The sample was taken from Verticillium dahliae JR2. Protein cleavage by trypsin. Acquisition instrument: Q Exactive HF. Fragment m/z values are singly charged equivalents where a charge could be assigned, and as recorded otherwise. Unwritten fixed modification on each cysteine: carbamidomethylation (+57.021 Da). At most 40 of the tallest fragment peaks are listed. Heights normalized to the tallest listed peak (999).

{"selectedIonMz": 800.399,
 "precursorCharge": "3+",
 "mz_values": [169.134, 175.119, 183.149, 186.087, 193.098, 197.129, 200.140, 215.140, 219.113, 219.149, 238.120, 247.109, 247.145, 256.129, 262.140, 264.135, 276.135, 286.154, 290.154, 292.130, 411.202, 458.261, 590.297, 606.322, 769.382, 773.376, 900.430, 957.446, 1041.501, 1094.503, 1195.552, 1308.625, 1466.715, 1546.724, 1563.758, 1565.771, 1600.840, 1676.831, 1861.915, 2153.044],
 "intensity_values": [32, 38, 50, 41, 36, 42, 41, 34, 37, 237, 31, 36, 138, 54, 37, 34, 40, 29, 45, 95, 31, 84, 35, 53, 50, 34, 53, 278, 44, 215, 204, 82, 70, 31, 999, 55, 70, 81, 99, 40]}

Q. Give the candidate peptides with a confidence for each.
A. VFAGYANLPGTITHGMYSSASVR [firm]

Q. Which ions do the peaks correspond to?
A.
ion	m/z
y15+	1563.758
y9+	957.446
a2+	219.149
y10+	1094.503
y11+	1195.552
b2+	247.145
y18+	1861.915
int AGY	292.130
y12+	1308.625
y16+	1676.831
y14+	1466.715
int PGT	256.129
y6+	606.322
y8+	900.430
y7+	769.382
y20++	1041.501
int TI-H2O	197.129
int AN	186.087
int FAG	276.135
y21+	2153.044
y1+	175.119
int FA	219.113
int TI	215.140
y15-H2O++	773.376
y15-NH3+	1546.724
int PGT-H2O	238.120